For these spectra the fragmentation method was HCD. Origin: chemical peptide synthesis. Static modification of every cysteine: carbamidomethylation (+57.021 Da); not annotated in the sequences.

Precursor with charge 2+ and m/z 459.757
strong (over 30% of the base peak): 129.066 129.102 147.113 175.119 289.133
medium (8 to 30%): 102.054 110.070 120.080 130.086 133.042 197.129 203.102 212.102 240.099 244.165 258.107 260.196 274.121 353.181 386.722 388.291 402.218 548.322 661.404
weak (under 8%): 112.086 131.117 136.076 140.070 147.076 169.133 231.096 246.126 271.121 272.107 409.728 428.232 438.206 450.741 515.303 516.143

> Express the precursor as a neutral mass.
917.499 Da, i.e. (m/z − 1.00728) × 2.

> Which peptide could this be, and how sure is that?
EQLCKLK (prob. 99%)

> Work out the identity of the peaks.
102.054 a1, 129.102 y1-H2O, 130.086 y1-NH3, 133.042 imm C(cam), 147.113 y1, 240.099 b2-H2O, 258.107 b2, 260.196 y2, 353.181 b3-H2O, 386.722 y6-NH3^2+, 388.291 y3, 402.218 LCK internal, 515.303 LCKL internal, 548.322 y4, 661.404 y5

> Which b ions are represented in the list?
b2.

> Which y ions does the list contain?
y1, y2, y3, y4 and y5.